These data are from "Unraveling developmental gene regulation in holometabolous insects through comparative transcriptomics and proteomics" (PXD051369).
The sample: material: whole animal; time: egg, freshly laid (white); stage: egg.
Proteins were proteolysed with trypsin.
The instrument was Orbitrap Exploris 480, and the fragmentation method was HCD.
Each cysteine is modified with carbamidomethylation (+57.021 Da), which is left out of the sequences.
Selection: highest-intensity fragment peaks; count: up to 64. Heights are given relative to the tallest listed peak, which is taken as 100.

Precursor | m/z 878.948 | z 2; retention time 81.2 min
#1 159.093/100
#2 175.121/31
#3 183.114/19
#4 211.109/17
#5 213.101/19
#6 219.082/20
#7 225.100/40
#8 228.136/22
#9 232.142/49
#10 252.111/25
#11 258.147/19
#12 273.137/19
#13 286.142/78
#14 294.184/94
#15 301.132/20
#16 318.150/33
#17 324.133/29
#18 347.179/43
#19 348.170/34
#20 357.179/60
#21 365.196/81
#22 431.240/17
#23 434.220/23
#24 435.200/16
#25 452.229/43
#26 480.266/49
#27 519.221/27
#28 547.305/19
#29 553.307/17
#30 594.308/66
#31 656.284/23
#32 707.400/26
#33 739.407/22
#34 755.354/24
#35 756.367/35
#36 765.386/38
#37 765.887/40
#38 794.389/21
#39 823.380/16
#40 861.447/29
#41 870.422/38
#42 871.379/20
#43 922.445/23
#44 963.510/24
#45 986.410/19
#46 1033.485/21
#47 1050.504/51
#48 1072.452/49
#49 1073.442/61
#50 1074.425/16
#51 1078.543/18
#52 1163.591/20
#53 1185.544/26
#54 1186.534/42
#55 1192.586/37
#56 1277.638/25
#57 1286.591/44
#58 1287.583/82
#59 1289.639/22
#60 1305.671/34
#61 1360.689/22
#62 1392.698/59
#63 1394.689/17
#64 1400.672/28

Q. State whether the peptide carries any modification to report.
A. Nope.

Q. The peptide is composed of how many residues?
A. Its length is 14 residues.

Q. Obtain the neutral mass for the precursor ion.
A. Neutral mass: 1755.881 Da; formula: (m/z − 1.00728) × 2.

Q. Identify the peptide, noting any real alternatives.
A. LNHSLNDQQINWFK (99%)

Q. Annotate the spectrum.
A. imm W 159.093, b2-NH3+ 211.109, internal-HS 225.100, b2+ 228.136, internal-NH 252.111, internal-NW-CO 273.137, y2+ 294.184, internal-NW 301.132, b3-NH3+ 348.170, b3+ 365.196, b4-H2O+ 434.220, b4-NH3+ 435.200, b4+ 452.229, y3+ 480.266, b5-H2O+ 547.305, y4+ 594.308, y5+ 707.400, y12++ 765.386, y12++ iso1 765.887, b7+ 794.389, b8+ 922.445, y7+ 963.510, b9-NH3+ 1033.485, b9+ 1050.504, y8+ 1078.543, b10+ 1163.591, y9+ 1192.586, b11+ 1277.638, y10+ 1305.671, y11+ 1392.698

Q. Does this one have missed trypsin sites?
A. No.